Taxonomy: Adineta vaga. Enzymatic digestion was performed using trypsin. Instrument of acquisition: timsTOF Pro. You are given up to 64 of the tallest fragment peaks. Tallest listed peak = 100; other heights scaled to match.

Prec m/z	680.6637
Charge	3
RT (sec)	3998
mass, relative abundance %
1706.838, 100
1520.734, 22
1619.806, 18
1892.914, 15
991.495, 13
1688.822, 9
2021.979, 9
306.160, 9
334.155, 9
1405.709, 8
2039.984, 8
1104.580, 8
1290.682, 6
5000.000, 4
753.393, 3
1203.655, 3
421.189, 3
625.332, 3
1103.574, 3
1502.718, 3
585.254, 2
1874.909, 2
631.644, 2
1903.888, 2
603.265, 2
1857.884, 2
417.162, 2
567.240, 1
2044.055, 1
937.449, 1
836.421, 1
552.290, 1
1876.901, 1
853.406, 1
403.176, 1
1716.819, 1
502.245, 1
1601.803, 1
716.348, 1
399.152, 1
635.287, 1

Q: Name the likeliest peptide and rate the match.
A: FWSVDDSVIHTQYSSLR
P(correct): 99%

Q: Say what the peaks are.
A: 625.33 y5, 753.39 y6, 991.50 y8, 1104.58 y9, 1203.66 y10, 1290.68 y11, 1405.71 y12, 1520.73 y13, 1619.81 y14, 1706.84 y15, 1892.91 y16, 631.64 y16 3+, 334.16 b2, 421.19 b3, 635.29 b5, 836.42 y7-H2O, 1502.72 y13-H2O, 1601.80 y14-H2O, 1688.82 y15-H2O, 1874.91 y16-H2O, 403.18 b3-H2O, 502.25 b4-H2O, 306.16 a2, 2039.98 prec, 417.16 int SVDD